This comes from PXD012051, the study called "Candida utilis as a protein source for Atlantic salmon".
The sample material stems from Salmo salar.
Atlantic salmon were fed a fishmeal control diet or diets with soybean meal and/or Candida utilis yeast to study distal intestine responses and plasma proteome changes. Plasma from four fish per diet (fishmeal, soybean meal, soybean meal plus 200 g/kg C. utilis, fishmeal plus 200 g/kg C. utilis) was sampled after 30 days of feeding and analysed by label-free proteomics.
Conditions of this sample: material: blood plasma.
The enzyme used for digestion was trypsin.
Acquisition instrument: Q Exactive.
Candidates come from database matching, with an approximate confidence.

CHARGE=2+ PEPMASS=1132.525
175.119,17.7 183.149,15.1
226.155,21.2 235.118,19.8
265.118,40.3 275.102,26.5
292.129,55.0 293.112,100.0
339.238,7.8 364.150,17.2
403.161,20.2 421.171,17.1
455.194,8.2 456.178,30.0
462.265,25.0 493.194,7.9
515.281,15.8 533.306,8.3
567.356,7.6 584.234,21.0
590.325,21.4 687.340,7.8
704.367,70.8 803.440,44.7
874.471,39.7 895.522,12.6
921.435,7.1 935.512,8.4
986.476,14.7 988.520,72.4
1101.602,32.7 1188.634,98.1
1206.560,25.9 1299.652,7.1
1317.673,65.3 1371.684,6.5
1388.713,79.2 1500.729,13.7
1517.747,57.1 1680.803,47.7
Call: YEYQYEAESLNAVNGASSLR - 99%
PTMs: none
Chemical formula: C98H146N26O36
Matched intensity: 88%
Source protein: Apolipoprotein B-100 isoform X1 (apobb.1, A0A1S3M8X5)
Location: 43-62
Organism: Salmo salar
Fragment assignments: y1 175.119 | a2 265.118 | b2-H2O 275.102 | int YQ 292.129 | b2 293.112 | int YEA 364.150 | int EYQ-H2O 403.161 | int EYQ 421.171 | int YQY 455.194 | b3 456.178 | y4 462.265 | int YEAE 493.194 | y5 533.306 | b4 584.234 | y6 590.325 | y7-NH3 687.340 | y7 704.367 | y8 803.440 | y9 874.471 | y18 2+ 986.476 | y10 988.520 | y11 1101.602 | y12 1188.634 | y13-H2O 1299.652 | y13 1317.673 | y14-NH3 1371.684 | y14 1388.713 | y15-NH3 1500.729 | y15 1517.747 | y16 1680.803